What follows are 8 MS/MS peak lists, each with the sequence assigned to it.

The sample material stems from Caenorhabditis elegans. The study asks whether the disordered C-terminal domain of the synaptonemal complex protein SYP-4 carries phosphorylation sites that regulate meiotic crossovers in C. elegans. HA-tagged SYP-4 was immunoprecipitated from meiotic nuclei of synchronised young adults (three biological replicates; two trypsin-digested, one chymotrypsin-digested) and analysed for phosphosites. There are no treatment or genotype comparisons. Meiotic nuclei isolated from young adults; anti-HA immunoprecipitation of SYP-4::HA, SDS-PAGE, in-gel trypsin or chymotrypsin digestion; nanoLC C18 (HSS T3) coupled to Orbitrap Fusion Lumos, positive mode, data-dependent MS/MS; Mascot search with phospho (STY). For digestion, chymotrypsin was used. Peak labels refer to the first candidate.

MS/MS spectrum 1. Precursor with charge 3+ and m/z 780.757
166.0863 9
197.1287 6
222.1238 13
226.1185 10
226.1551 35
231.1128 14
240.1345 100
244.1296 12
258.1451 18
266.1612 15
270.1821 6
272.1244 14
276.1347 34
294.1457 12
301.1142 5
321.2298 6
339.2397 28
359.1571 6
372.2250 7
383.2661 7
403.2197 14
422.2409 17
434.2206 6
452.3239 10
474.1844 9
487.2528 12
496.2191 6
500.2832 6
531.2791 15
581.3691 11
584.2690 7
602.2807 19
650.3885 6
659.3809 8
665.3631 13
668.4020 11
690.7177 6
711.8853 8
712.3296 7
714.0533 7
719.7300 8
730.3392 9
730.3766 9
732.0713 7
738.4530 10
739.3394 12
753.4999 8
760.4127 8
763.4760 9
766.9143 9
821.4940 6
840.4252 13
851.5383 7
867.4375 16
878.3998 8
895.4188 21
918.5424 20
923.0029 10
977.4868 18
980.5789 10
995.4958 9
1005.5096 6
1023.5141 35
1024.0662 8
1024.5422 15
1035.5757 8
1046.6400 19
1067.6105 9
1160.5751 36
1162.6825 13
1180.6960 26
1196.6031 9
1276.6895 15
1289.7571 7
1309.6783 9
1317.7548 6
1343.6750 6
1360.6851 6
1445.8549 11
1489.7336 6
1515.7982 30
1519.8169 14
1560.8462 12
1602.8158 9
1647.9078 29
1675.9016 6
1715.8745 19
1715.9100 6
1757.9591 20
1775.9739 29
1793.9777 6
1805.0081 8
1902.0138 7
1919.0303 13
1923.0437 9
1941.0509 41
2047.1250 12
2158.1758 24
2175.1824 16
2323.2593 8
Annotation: {"y1": 166.0863, "y2": 294.1457, "y3": 422.2409, "y5": 665.3631, "y7": 895.4188, "y8": 1023.5141, "y9": 1160.5751, "y11": 1360.6851, "y12": 1489.7336, "y13": 1602.8158, "y14": 1715.9100, "y16": 1941.0509, "b3": 272.1244, "b7": 738.4530, "b8": 851.5383, "b9": 980.5789, "b10": 1067.6105, "b11": 1180.6960, "b12": 1317.7548, "b12++": 659.3809, "b13": 1445.8549, "b15": 1675.9016, "b17": 1919.0303, "b18": 2047.1250, "b18++": 1024.0662, "b19": 2175.1824, "y2-H2O": 276.1347, "y7-NH3": 878.3998, "y8-H2O": 1005.5096, "y16-H2O": 1923.0437, "b5-H2O++": 240.1345, "b11-H2O": 1162.6825, "b17-NH3": 1902.0138, "a3": 244.1296, "a12": 1289.7571, "a15": 1647.9078, "internal KP": 226.1551, "internal EK": 258.1451, "internal HK": 266.1612, "internal PKL": 339.2397, "internal KDD": 359.1571, "internal KDK": 372.2250, "internal PKLI": 452.3239, "internal DDKD": 474.1844, "internal KDDK": 487.2528, "internal HKDD": 496.2191, "internal KDKQ": 500.2832, "internal PKLIE": 581.3691, "internal PKLIES": 668.4020}
Putative IDs:
1) AAEKPKLIESIHKDDKDKQF | high, 99%
Intensity explained: 57%
Protein's organism: Caenorhabditis elegans
Stretches of unproven order: A1-E3, P5-K6, K16-D17

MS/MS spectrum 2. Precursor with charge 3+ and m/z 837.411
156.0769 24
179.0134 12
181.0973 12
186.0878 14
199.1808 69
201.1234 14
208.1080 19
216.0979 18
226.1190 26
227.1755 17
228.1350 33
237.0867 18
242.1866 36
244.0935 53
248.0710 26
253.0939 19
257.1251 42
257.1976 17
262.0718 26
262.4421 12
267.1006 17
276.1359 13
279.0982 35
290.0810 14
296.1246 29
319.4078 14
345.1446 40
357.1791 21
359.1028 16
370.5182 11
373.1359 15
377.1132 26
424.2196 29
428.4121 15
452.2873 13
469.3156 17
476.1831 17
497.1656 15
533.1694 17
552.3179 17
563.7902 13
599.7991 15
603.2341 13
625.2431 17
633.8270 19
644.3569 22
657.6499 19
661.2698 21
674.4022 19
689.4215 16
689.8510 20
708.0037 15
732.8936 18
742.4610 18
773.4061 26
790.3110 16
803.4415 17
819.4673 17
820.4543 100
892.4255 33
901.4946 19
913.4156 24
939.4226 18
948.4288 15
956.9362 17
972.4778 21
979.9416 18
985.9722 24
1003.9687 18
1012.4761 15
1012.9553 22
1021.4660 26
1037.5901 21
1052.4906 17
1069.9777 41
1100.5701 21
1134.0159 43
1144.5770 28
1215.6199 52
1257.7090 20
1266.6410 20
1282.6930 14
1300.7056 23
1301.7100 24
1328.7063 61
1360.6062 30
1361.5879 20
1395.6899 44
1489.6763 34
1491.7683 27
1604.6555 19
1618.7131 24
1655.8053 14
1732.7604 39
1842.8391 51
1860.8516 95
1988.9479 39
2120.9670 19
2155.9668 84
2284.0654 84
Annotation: {"y2": 296.1246, "y3": 424.2196, "y4": 552.3179, "y8": 1037.5901, "y10": 1266.6410, "y10++": 633.8270, "y11": 1395.6899, "y14++": 892.4255, "y15++": 956.9362, "y16++": 1021.4660, "y17": 2155.9668, "y18": 2284.0654, "b2": 227.1755, "b4": 469.3156, "y2-NH3": 279.0982, "y15-NH3++": 948.4288, "y16-NH3++": 1012.9553, "y17-NH3++": 1069.9777, "y18-NH3++": 1134.0159, "b4-NH3": 452.2873, "a2": 199.1808, "internal NEE": 373.1359, "internal NEEC(+57.02)": 533.1694}
Putative IDs:
1) LLKNEEC(+57.02)EVENDRISEKKNY | high, 99%
Intensity explained: 28%
Stretches of unproven order: C7-V9, N11-D12, R13-E16, N19-Y20

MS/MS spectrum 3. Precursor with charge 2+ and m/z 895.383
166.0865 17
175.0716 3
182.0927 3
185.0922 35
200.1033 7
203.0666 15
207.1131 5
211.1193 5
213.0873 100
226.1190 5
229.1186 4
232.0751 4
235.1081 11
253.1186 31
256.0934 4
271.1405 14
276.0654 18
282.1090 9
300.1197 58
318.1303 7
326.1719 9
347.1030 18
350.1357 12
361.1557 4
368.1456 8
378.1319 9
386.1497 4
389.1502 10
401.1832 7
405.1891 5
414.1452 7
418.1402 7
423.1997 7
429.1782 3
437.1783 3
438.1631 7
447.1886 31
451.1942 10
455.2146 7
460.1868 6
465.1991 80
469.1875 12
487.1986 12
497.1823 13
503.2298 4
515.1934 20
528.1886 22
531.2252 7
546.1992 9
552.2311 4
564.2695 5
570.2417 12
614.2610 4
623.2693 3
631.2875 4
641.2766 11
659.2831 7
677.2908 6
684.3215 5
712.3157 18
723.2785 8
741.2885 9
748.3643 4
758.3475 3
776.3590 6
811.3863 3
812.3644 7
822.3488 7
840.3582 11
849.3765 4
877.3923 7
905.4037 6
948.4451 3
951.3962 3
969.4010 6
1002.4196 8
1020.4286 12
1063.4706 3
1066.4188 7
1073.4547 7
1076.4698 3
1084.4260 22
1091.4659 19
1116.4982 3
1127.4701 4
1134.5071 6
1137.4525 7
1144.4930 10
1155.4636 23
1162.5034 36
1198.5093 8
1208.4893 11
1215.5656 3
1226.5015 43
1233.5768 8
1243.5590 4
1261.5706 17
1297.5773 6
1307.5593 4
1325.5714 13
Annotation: {"y1": 166.0865, "y2": 253.1186, "y3": 368.1456, "y4": 465.1991, "y5": 564.2695, "b3": 378.1319, "b4": 515.1934, "b6": 741.2885, "b7": 840.3582, "b8": 969.4010, "b9": 1084.4260, "b10": 1155.4636, "b11": 1226.5015, "b12": 1325.5714, "y2-H2O": 235.1081, "y4-H2O": 447.1886, "b2-CH4SO": 213.0873, "b4-CH4SO": 451.1942, "b4-H2O": 497.1823, "b6-CH4SO": 677.2908, "b6-H2O": 723.2785, "b7-CH4SO": 776.3590, "b7-H2O": 822.3488, "b8-CH4SO": 905.4037, "b8-H2O": 951.3962, "b9-CH4SO": 1020.4286, "b9-H2O": 1066.4188, "b10-CH4SO": 1091.4659, "b10-H2O": 1137.4525, "b11-CH4SO": 1162.5034, "b11-H2O": 1208.4893, "b12-CH4SO": 1261.5706, "b12-H2O": 1307.5593, "a3": 350.1357, "a4": 487.1986, "a7": 812.3644, "a10": 1127.4701, "a11": 1198.5093, "a12": 1297.5773, "internal PDS-H2O": 282.1090, "internal PDS": 300.1197, "internal PEV": 326.1719, "internal M(+15.99)TH": 386.1497, "internal PEVE": 455.2146, "internal PEVED": 570.2417, "internal PEVEDA": 641.2766}
Putative IDs:
1) EM(+15.99)THPEVEDAAVPDSF | high, 99%
Intensity explained: 66%
Protein's organism: Caenorhabditis elegans
Stretches of unproven order: E1-T3, P5-E6

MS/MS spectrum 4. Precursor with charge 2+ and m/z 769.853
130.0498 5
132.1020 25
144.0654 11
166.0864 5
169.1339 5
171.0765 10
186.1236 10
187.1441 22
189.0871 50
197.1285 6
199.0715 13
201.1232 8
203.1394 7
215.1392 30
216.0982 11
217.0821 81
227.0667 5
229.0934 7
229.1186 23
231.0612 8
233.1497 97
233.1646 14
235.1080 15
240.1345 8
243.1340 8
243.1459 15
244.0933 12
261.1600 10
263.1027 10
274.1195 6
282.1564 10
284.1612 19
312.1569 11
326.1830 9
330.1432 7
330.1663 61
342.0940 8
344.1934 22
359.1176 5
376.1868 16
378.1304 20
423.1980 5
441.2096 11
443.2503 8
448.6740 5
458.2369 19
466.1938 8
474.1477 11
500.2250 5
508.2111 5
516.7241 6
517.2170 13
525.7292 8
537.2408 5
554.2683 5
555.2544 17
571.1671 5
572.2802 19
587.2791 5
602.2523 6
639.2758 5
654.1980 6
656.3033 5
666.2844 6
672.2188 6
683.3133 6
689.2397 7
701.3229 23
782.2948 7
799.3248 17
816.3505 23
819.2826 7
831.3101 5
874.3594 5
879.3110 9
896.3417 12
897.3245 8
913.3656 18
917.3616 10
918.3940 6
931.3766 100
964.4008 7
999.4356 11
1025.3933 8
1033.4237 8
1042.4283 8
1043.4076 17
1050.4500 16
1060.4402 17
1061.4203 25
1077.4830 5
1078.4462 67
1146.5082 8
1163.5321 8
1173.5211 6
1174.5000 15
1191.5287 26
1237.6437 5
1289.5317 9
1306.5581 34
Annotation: {"y1": 132.1020, "y2": 233.1497, "b3": 243.1459, "b4": 344.1934, "b5": 458.2369, "b6": 572.2802, "b7": 701.3229, "b8": 816.3505, "b9": 931.3766, "b9++": 466.1938, "b10": 1078.4462, "b11": 1191.5287, "b12": 1306.5581, "y2-H2O": 215.1392, "y3-H2O": 330.1663, "y4-H2O": 443.2503, "b4-H2O": 326.1830, "b5-NH3": 441.2096, "b6-H2O": 554.2683, "b6-NH3": 555.2544, "b7-H2O": 683.3133, "b8-NH3": 799.3248, "b9-H2O": 913.3656, "b10-H2O": 1060.4402, "b10-NH3": 1061.4203, "b11-H2O": 1173.5211, "b11-NH3": 1174.5000, "b12-NH3": 1289.5317, "a10": 1050.4500, "a11": 1163.5321, "internal GK": 186.1236, "internal DT-CO": 189.0871, "internal DT-H2O": 199.0715, "internal LD-CO": 201.1232, "internal TN": 216.0982, "internal DT": 217.0821, "internal NN": 229.0934, "internal LD": 229.1186, "internal DD": 231.0612, "internal FL-CO": 233.1646, "internal DF-CO": 235.1080, "internal NE": 244.0933, "internal FL": 261.1600, "internal DF": 263.1027, "internal TNN": 330.1432, "internal NED": 359.1176, "internal DFL": 376.1868, "internal DDF": 378.1304, "internal NEDD": 474.1477}
Putative IDs:
1) GGKTNNEDDFLDTL | high, 99%
Intensity explained: 73%
Protein's organism: Caenorhabditis elegans
Stretches of unproven order: G1-K3

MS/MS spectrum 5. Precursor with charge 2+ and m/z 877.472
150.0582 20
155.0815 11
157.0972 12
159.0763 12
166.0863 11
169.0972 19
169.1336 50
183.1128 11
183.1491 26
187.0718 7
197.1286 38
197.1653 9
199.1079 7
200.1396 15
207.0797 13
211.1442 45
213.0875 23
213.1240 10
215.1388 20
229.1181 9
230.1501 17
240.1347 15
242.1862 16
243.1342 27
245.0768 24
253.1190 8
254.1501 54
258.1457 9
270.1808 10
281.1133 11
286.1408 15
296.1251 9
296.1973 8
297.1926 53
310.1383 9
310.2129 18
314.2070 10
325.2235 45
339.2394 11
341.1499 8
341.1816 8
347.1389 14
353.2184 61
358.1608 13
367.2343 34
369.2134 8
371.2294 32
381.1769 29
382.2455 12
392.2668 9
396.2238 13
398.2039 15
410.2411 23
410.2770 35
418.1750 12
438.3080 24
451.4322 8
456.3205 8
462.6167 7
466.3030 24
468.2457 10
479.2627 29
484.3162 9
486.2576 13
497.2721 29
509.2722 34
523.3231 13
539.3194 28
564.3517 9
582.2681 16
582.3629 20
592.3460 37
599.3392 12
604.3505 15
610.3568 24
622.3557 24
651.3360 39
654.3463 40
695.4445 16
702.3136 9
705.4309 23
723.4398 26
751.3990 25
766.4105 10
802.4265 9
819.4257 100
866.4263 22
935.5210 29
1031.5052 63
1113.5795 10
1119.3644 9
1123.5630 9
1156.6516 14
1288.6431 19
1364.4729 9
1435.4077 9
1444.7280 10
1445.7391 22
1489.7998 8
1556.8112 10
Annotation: {"y1": 166.0863, "y2": 281.1133, "y5": 651.3360, "y7": 819.4257, "y9": 1031.5052, "y12": 1288.6431, "y14": 1444.7280, "b2": 211.1442, "b3": 310.2129, "b4": 367.2343, "b5": 466.3030, "b6": 523.3231, "b7": 610.3568, "b8": 723.4398, "b10": 935.5210, "b7-H2O": 592.3460, "b8-H2O": 705.4309, "a2": 183.1491, "a4": 339.2394, "a5": 438.3080, "a7": 582.3629, "a8": 695.4445, "internal GSI-H2O": 240.1347, "internal PVG": 254.1501, "internal GSI": 258.1457, "internal PAK": 297.1926, "internal PDP": 310.1383, "internal PVGV": 353.2184, "internal LED": 358.1608, "internal KLE": 371.2294, "internal PDPA": 381.1769, "internal PVGVG": 410.2411, "internal PAKL": 410.2770, "internal KLED": 486.2576, "internal PVGVGS": 497.2721, "internal PDPAK": 509.2722, "internal PAKLE": 539.3194, "internal PDPAKL": 622.3557, "internal PAKLED": 654.3463}
Putative IDs:
1) IPVGVGSIPDPAKLEDF | high, 99%
Intensity explained: 56%
Protein's organism: Caenorhabditis elegans
Stretches of unproven order: I1-P2, P9-D10, P11-A12, K13-E15

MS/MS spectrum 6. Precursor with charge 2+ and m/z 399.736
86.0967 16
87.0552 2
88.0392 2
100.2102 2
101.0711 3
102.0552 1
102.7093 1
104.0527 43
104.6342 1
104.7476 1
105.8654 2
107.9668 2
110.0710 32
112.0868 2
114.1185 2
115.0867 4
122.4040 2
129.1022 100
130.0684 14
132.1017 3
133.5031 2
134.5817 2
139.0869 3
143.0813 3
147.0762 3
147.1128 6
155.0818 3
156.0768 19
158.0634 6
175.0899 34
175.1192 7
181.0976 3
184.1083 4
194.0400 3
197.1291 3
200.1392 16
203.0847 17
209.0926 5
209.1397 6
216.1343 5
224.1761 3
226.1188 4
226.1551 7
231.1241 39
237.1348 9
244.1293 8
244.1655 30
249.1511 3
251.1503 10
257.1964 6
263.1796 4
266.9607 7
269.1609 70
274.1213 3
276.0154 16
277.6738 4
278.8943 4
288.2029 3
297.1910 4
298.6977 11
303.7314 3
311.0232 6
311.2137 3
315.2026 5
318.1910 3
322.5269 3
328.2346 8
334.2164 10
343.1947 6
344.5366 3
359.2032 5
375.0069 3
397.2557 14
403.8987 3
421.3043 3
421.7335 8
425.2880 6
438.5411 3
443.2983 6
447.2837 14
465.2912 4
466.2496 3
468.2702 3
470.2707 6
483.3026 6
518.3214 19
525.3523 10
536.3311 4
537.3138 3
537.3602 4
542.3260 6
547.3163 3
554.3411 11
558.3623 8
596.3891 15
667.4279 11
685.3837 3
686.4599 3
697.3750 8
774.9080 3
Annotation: {"y1": 132.1017, "y2": 269.1609, "y3": 397.2557, "y4": 525.3523, "y4++": 263.1796, "y5": 596.3891, "y5++": 298.6977, "y6": 667.4279, "y6++": 334.2164, "b2": 203.0847, "b3": 274.1213, "y2-H2O": 251.1503, "a2": 175.0899, "internal AKK": 328.2346, "internal AKKH": 465.2912, "imm. L/I": 86.0967, "imm. M": 104.0527, "imm. H": 110.0710}
Putative IDs:
1) MAAKKHL | high, 99%
Intensity explained: 36%
Protein's organism: Caenorhabditis elegans
Stretches of unproven order: none

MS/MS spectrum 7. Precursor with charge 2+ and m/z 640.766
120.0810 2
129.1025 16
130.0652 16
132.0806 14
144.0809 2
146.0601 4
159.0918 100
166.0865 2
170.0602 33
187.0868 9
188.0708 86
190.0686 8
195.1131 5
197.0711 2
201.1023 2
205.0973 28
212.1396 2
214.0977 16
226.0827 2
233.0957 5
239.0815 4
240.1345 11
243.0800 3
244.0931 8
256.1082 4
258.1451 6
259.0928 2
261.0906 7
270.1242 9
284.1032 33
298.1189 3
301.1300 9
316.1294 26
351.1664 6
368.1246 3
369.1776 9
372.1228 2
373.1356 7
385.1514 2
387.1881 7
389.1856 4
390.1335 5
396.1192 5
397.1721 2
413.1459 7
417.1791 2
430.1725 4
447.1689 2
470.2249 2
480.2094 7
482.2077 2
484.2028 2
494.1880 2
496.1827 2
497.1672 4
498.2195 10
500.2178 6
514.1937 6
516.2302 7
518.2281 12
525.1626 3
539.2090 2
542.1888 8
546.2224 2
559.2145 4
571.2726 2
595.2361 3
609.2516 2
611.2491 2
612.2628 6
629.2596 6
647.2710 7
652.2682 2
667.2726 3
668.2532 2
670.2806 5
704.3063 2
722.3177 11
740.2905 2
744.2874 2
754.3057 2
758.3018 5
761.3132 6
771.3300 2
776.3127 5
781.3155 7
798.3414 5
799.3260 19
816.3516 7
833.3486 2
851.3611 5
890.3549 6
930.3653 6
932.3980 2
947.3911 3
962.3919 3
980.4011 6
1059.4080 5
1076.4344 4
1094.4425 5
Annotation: {"y1": 205.0973, "y5": 722.3177, "y6": 851.3611, "y7": 980.4011, "y8": 1094.4425, "b2": 301.1300, "b3": 430.1725, "b4": 559.2145, "b6": 816.3516, "b7": 947.3911, "b8": 1076.4344, "y1-H2O": 187.0868, "y2-H2O": 316.1294, "y3-H2O": 447.1689, "y5-H2O": 704.3063, "y6-H2O": 833.3486, "y6-H2O++": 417.1791, "y7-H2O": 962.3919, "y8-NH3++": 539.2090, "b2-NH3": 284.1032, "b3-NH3": 413.1459, "b4-NH3": 542.1888, "b5-NH3": 670.2806, "b6-H2O": 798.3414, "b6-NH3": 799.3260, "b7-NH3": 930.3653, "b8-NH3": 1059.4080, "internal EEK-H2O": 369.1776, "internal EME-H2O": 372.1228, "internal NEE": 373.1356, "internal EEK": 387.1881, "internal KEM": 389.1856, "internal EME": 390.1335, "internal EEKE": 516.2302, "internal EKEM": 518.2281, "imm. W": 159.0918}
Putative IDs:
1) WNEEKEMEW | high, 99%
Intensity explained: 48%
Protein's organism: Caenorhabditis elegans
Stretches of unproven order: K5-E6

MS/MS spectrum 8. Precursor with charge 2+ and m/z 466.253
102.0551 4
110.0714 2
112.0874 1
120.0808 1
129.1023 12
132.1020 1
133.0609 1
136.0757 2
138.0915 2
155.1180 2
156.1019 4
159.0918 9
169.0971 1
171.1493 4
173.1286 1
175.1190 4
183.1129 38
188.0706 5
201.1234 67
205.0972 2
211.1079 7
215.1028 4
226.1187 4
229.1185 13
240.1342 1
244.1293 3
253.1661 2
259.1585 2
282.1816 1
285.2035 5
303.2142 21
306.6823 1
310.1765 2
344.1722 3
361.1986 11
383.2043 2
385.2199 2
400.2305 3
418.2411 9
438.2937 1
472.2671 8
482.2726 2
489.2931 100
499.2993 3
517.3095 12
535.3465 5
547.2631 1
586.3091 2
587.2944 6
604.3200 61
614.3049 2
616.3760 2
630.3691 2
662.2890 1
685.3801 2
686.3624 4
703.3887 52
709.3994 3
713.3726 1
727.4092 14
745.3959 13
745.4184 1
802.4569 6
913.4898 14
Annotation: {"y1": 205.0972, "y2": 361.1986, "y3": 489.2931, "y4": 604.3200, "y5": 703.3887, "y6": 802.4569, "b2": 229.1185, "b6": 727.4092, "y2-NH3": 344.1722, "y3-NH3": 472.2671, "y4-H2O": 586.3091, "y4-NH3": 587.2944, "y5-H2O": 685.3801, "y5-NH3": 686.3624, "b2-H2O": 211.1079, "b3-H2O": 310.1765, "b6-H2O": 709.3994, "a1": 102.0551, "a2": 201.1234, "internal VD": 215.1028, "internal DK": 244.1293, "internal KR": 285.2035, "internal DKR": 400.2305, "internal VDKR": 499.2993, "imm. R-NH3": 112.0874, "imm. W": 159.0918}
Putative IDs:
1) EVVDKRW | high, 99%
Intensity explained: 69%
Protein's organism: Caenorhabditis elegans
Stretches of unproven order: none